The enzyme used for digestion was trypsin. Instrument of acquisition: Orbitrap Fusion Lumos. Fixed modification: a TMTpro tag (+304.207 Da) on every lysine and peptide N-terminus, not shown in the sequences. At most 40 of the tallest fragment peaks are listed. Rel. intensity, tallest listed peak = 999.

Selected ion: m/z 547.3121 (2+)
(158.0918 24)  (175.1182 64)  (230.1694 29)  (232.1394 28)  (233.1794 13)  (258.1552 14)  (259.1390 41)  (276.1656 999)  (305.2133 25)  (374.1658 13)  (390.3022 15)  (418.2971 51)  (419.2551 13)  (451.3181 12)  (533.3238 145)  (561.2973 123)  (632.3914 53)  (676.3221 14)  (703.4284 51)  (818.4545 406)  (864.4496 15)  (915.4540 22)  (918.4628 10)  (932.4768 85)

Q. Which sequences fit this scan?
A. LDVADTR, secure, 99%

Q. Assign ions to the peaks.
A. y1-NH3 (158.0918), y1 (175.1182), y2-H2O (258.1552), y2-NH3 (259.1390), y2 (276.1656), tag ion (305.2133), y3-NH3 (374.1658), a1 (390.3022), b1 (418.2971), b2 (533.3238), y5 (561.2973), b3 (632.3914), y6 (676.3221), b4 (703.4284), b5 (818.4545)

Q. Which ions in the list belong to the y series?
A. y1, y2, y5 and y6.

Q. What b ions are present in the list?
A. b1, b2, b3, b4 and b5.

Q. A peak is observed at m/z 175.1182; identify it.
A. The peak at m/z 175.1182 comes from y1, that is, the last residue (R), charge 1+.

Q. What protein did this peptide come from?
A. Obscurin (Obscn, A2AAJ9), residues 2050 to 2056.